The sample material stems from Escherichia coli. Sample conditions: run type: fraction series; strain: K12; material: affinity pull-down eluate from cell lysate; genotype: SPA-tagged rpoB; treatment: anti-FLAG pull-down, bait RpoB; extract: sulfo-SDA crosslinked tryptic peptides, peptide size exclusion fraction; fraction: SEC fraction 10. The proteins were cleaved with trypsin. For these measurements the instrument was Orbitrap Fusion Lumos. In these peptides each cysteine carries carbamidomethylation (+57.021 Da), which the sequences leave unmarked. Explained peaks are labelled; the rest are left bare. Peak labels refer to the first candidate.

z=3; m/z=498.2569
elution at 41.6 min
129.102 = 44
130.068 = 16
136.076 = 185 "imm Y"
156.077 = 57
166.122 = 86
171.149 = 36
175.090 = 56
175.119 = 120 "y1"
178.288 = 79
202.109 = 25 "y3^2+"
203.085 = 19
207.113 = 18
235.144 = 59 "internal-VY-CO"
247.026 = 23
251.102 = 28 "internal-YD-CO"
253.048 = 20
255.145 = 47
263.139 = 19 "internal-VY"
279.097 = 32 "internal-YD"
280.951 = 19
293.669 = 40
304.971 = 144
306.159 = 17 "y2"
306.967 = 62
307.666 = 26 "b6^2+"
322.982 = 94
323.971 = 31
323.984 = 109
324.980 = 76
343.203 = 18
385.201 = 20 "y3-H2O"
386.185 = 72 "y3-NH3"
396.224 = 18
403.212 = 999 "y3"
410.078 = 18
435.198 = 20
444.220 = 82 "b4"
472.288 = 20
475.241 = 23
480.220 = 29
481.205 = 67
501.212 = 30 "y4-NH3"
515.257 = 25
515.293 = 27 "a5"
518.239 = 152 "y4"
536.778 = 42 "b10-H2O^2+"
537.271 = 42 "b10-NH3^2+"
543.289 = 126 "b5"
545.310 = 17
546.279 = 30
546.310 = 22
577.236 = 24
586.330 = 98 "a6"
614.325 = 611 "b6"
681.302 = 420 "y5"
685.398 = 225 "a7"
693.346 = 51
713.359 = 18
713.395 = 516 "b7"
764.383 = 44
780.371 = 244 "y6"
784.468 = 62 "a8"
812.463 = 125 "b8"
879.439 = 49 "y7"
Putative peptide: GRTEVAVVYDPMR
Match confidence: 99%
Other contenders: none found
Formula: C64H105N19O20S
Error: -1.0 ppm
Explained intensity: 75%
Bond coverage: 9 of 12
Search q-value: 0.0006
Source protein: Nus factor SuhB (suhB, P0ADG6)
Position in protein: 109-121
Observed mass: 1491.749 Da
Order taken from the database: G1-E4